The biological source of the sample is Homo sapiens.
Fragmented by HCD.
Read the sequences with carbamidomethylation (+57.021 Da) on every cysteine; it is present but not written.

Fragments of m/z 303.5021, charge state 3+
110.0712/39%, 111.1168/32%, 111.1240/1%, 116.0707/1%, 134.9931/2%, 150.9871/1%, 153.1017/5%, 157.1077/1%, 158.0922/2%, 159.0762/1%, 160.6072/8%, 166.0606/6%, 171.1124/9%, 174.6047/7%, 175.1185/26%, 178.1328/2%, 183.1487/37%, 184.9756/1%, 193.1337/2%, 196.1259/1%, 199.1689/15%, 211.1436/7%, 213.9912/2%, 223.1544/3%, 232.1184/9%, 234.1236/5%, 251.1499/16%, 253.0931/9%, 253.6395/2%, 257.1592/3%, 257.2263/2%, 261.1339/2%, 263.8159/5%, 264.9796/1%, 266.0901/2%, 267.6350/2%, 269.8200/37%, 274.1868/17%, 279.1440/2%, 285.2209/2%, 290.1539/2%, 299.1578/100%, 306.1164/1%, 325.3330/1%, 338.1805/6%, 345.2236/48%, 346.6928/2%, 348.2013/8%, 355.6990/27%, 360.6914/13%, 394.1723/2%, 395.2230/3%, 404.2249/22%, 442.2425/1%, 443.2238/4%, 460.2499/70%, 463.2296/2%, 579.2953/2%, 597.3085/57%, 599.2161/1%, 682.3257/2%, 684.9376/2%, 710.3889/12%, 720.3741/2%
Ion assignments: Imm-H 110.0712 | y1-H2O 157.1077 | y1-NH3 158.0922 | a2 171.1124 | y1 175.1185 | internal PL-CO 183.1487 | internal PL 211.1436 | internal LH-CO 223.1544 | internal LH 251.1499 | internal HD 253.0931 | y2-NH3 257.1592 | y7^3 269.8200 | y2 274.1868 | y5-H2O^2 290.1539 | y5^2 299.1578 | y3 345.2236 | y6-H2O^2 346.6928 | internal PLH 348.2013 | y6^2 355.6990 | y7-H2O^2 395.2230 | y7^2 404.2249 | y4-H2O 442.2425 | y4-NH3 443.2238 | y4 460.2499 | internal PLHD 463.2296 | y5-H2O 579.2953 | y5 597.3085 | y6 710.3889
Potential peptides:
  TPLHDAVR (prob. 0.99)
Mods: none; Intensity explained: 79%; Cleavages seen: 7 of 7; From protein: Ankyrin repeat domain-containing protein 1 (ANKRD1, Q15327); Organism: Homo sapiens; Measured neutral mass: 907.484 Da; Order not fixed by the main ion series: none